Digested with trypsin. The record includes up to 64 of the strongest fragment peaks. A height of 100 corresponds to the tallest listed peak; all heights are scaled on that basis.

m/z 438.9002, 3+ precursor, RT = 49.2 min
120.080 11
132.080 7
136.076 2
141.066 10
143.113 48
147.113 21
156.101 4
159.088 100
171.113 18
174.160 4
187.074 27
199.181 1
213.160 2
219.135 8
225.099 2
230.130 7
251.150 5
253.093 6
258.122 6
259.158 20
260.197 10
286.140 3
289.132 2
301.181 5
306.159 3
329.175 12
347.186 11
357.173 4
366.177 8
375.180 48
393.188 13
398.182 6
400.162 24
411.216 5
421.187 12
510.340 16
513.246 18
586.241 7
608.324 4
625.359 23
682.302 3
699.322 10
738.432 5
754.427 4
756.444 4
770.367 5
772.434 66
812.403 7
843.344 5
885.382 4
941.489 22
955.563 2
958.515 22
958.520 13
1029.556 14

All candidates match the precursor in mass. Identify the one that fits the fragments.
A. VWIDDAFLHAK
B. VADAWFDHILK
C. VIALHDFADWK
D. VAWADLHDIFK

The answer is B, VADAWFDHILK.

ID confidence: firm
Fragment ions:
- 772.434: y6
- 400.162: internal FDH
- 625.359: y5
- 941.489: y7-17
- 958.515: y7
- 147.113: y1
- 171.113: b2
- 513.246: internal FDHI
- 510.340: y4
- 1029.556: y8
- 120.080: F immonium
- 260.197: y2
- 366.177: internal DHI
- 586.241: internal WFDH
- 357.173: b4
- 754.427: y6-18
- 286.140: b3